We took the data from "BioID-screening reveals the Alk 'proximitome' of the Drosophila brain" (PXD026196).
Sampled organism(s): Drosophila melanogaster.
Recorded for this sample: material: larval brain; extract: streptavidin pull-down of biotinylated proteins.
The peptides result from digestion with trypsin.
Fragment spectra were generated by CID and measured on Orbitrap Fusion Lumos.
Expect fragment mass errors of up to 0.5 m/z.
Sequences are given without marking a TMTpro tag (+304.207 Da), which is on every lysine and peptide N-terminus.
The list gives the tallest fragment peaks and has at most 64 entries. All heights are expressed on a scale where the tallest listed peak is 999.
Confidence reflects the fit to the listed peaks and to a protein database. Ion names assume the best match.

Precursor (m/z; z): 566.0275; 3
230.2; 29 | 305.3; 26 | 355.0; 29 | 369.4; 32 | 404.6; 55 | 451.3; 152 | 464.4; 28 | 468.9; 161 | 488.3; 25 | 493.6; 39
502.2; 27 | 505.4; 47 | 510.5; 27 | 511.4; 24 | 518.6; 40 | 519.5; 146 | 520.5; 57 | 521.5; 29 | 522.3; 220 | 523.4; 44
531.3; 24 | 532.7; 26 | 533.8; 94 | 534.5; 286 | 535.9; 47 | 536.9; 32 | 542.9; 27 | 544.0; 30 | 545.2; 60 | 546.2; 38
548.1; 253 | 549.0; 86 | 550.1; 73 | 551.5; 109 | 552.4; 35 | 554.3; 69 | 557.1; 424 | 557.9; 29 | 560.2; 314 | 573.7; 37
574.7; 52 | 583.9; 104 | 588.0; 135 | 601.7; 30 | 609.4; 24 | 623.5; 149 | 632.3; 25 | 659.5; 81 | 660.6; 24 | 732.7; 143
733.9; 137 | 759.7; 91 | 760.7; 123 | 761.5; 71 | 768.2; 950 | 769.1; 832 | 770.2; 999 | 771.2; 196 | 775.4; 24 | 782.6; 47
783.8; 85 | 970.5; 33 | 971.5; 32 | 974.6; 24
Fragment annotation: 451.3 is y1 | 468.9 is b3++ | 519.5 is b4++ | 522.3 is y2 | 523.4 is y2 13C | 560.2 is parent-H2O+++ | 588.0 is b5++ | 623.5 is b6++ | 659.5 is y3 | 660.6 is y3 13C | 760.7 is y4 | 761.5 is y4 13C
First choice: KAQTHAK
Match confidence: very high
Modified residues: only the fixed ones; Theoretical neutral mass: 1695.0613 Da; Matched intensity: 21%; Source protein: Large ribosomal subunit protein eL36 (RpL36, P49630); Organism: Drosophila melanogaster; Neutral mass: 1695.061 Da; Order not shown by the fragments: K1-Q3